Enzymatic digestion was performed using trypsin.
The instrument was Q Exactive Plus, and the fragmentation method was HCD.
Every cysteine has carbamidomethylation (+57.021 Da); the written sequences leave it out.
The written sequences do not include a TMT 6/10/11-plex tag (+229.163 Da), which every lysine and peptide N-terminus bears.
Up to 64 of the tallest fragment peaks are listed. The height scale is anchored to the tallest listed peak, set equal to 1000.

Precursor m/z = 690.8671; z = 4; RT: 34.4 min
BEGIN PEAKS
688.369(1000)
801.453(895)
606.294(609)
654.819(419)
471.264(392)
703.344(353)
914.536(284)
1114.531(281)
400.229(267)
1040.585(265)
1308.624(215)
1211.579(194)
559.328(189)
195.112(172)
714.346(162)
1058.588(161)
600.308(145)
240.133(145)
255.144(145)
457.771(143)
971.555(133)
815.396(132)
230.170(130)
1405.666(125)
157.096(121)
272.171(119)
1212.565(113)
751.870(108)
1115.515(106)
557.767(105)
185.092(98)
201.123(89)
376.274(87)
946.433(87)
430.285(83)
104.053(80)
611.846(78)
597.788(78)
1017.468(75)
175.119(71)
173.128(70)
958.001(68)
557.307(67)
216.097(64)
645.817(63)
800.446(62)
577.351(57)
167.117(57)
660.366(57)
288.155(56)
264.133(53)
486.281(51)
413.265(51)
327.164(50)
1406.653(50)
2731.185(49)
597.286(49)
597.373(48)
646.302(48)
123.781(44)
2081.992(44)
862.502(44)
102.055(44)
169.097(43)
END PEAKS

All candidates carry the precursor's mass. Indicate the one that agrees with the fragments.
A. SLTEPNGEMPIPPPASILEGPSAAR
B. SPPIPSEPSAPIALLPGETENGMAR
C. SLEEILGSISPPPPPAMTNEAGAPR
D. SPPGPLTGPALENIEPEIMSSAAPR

(C)
b and y ions matched in the spectrum: 3 for A, 1 for B, 24 for C and 2 for D.

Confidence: 0.99
Identified fragments: 175.119 -> y1+, 272.171 -> y2+, 400.229 -> y4+, 471.264 -> y5+, 600.308 -> y6+, 714.346 -> y7+, 815.396 -> y8+, 946.433 -> y9+, 1017.468 -> y10+, 1114.531 -> y11+, 557.767 -> y11++, 1211.579 -> y12+, 606.294 -> y12++, 1308.624 -> y13+, 654.819 -> y13++, 703.344 -> y14++, 751.870 -> y15++, 430.285 -> b2+, 559.328 -> b3+, 688.369 -> b4+, 801.453 -> b5+, 914.536 -> b6+, 971.555 -> b7+, 1058.588 -> b8+, 255.144 -> y2-NH3+, 597.286 -> y12-H2O++, 645.817 -> y13-H2O++, 646.302 -> y13-NH3++, 1040.585 -> b8-H2O+, 157.096 -> internal SP-CO, 167.117 -> internal PP-CO, 169.097 -> internal PA, 173.128 -> internal SI-CO, 185.092 -> internal SP, 195.112 -> internal PP, 201.123 -> internal SI, 216.097 -> internal TN, 288.155 -> internal SIS, 557.307 -> internal PPPPPA, 102.055 -> E immonium, 104.053 -> M immonium, 230.170 -> intact tag